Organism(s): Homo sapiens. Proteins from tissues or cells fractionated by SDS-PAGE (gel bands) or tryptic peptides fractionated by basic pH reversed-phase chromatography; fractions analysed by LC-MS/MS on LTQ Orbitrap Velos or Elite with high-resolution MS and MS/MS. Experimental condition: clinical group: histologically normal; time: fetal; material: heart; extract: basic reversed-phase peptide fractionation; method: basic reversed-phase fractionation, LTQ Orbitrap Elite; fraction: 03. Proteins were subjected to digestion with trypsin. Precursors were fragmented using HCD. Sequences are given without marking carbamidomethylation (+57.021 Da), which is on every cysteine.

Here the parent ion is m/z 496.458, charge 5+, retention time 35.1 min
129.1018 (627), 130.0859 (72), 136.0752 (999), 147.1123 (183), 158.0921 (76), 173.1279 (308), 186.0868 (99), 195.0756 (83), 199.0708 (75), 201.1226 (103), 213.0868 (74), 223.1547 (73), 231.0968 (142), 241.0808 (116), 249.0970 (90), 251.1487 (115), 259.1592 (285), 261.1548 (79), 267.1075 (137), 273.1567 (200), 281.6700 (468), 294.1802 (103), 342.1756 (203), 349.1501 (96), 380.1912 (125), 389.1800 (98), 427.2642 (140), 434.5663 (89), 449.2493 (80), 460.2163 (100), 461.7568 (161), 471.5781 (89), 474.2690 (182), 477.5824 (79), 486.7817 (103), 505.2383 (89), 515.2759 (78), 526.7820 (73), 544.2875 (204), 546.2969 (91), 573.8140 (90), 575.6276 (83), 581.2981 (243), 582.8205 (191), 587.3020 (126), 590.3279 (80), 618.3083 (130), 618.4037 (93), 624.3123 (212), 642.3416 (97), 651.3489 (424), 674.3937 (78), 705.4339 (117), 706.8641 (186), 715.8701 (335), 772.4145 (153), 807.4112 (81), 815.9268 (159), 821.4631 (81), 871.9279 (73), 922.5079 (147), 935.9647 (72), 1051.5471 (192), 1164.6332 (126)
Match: LKNAYEESLEHLETFKRENK (confident)
Mods: none | Theoretical neutral mass: 2477.2551 Da | Observed mass: 2477.254 Da | Residues the ladder does not order: L1-A4, R17-E18
What each peak is:
147.1123 y1 +K
261.1548 y2 +N
546.2969 y4 +RE
674.3937 y5 +K
821.4631 y6 +F
922.5079 y7 +T
461.7568 y7 2+
1051.5471 y8 +E
1164.6332 y9 +L
582.8205 y9 2+
651.3489 y10 2+ +H
434.5663 y10 3+
715.8701 y11 2+ +E
477.5824 y11 3+
772.4145 y12 2+ +L
515.2759 y12 3+
815.9268 y13 2+ +S
544.2875 y13 3+
587.3020 y14 3+ +E
427.2642 b4
590.3279 b5 +Y
129.1018 y1-H2O
130.0859 y1-NH3
573.8140 y9-H2O 2+
642.3416 y10-H2O 2+
706.8641 y11-H2O 2+
807.4112 y13-NH3 2+
871.9279 y14-NH3 2+
935.9647 y15-H2O 2+
158.0921 NA-CO internal
173.1279 SL-CO internal
186.0868 NA internal
201.1226 SL internal
213.0868 ET-H2O internal
223.1547 HL-CO internal
231.0968 ET internal
249.0970 EH-H2O internal
251.1487 HL internal
267.1075 EH internal
349.1501 NAY internal
380.1912 LEH internal
136.0752 imm Y